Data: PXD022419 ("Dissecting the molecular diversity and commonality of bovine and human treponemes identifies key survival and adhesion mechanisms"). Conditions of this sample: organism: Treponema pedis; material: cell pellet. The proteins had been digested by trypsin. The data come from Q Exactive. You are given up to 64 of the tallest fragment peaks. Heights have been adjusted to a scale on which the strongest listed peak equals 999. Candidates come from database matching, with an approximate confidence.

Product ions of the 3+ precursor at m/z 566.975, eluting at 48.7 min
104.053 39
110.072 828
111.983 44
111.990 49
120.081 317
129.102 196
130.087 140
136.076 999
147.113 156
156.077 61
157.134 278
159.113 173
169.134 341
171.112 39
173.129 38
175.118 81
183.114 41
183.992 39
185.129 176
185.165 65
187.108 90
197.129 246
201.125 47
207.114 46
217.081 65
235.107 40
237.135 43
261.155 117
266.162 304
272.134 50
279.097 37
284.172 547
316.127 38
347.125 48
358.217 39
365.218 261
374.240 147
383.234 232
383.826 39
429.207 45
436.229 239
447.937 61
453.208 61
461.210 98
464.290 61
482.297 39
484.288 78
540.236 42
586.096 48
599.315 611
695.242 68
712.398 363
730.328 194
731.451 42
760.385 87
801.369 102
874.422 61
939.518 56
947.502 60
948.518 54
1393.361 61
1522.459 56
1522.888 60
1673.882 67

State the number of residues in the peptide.
15 residues.

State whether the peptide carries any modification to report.
Negative.

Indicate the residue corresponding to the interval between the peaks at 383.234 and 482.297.
gap=99.063; residue=valine (V); residue mass=99.068

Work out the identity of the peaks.
y1 = 147.113 | y2 = 284.172 | y4 = 484.288 | y5 = 599.315 | y6 = 712.398 | y8 = 939.518 | b2 = 197.129 | b4 = 383.234 | b5 = 482.297 | b7 = 760.385 | b8 = 874.422 | y1-H2O = 129.102 | y1-NH3 = 130.087 | y2-H2O = 266.162 | b4-H2O = 365.218 | b5-H2O = 464.290 | a2 = 169.134 | int. VS-CO = 159.113 | int. TV-CO = 173.129 | int. TV-H2O = 183.114 | int. VS = 187.108 | int. TV = 201.125 | int. DT = 217.081 | int. VH = 237.135 | int. YD = 279.097 | int. DTVH = 453.208 | imm. H = 110.072 | imm. Y = 136.076

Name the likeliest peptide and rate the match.
1. VPVSVYDNLIDTVHK (confident)

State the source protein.
Oligopeptidase F (pepF, S5ZZB5, Treponema pedis), residues 273 to 287.

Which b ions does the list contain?
b2, b4, b5, b7 and b8.